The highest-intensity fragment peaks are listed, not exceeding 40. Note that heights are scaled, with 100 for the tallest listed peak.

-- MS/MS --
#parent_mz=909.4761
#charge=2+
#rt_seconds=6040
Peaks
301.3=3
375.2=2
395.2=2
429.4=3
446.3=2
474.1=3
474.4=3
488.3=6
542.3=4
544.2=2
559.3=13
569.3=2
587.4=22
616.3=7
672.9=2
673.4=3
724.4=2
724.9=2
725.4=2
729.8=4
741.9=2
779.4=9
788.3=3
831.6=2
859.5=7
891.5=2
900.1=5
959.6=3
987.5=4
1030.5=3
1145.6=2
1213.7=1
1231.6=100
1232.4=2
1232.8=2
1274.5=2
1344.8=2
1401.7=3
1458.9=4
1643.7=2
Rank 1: IFVGGLPFQADEQQIR (99%)
Modified residues: none
Chemical formula: C83H128N22O24
Monoisotopic mass: 1816.9472 Da
Intensity explained: 81%
Backbone bonds with an ion: 10 of 15
From protein: RRM domain-containing protein (AB1Y20_015521, A0AB34JX08)
Protein's organism: Prymnesium parvum
Measured neutral mass: 1816.938 Da
Order taken from the database: I1-F2, P7-F8, E12-I15
Peak identities: 1231.6 = y_10 | 587.4 = b_6 | 559.3 = a_6 | 779.4 = y_14 2+ | 859.5 = y_7 | 616.3 = y_10 2+ | 1458.9 = y_13 | 729.8 = y_13 2+ | 987.5 = y_8 | 1030.5 = b_10 | 673.4 = y_5 | 788.3 = y_6 | 1401.7 = y_12 | 474.1 = b_5 | 959.6 = b_9 | 446.3 = a_5 | 1643.7 = b_15 | 1344.8 = y_11 | 831.6 = b_8 | 1145.6 = b_11 | 1213.7 = y_10-H2O

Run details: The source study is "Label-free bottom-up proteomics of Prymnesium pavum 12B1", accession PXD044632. Species of origin: Prymnesium parvum. Recorded for this sample: strain: 12B1; material: lyophilized cell pellet; extract: tryptic peptides (urea/SDS lysate). The proteins had been digested by trypsin. Which instrument and fragmentation? Orbitrap Fusion and CID. Expect fragment mass errors of up to 0.5 m/z.